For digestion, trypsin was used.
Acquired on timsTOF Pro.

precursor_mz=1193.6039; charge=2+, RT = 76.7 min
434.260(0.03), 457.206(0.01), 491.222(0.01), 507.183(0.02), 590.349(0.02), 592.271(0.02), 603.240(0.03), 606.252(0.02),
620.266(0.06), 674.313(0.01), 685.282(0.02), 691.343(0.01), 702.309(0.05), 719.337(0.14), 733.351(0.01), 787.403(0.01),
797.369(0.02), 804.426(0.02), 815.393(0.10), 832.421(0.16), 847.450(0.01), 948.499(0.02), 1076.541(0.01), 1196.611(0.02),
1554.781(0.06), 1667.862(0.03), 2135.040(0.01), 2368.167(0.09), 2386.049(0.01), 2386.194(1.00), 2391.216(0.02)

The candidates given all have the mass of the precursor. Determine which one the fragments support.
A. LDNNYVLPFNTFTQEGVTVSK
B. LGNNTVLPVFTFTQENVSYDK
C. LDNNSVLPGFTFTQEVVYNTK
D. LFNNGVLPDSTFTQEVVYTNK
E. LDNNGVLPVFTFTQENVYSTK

A - LDNNYVLPFNTFTQEGVTVSK. The b and y ions that match come to 12 for A, 0 for B, 1 for C, 0 for D and 1 for E.

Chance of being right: 0.99
Peak labels:
2386.194 parent
832.421 b7
719.337 b6
815.393 b7-NH3
620.266 b5
1554.781 y14
702.309 b6-NH3
1667.862 y15
434.260 y4
603.240 b5-NH3
592.271 a5
590.349 y6
804.426 a7
507.183 int(DNNY)
1196.611 y11
948.499 y9
847.450 y8
457.206 b4
1076.541 b9
2135.040 b19-H2O
691.343 a6
491.222 int(NNYV)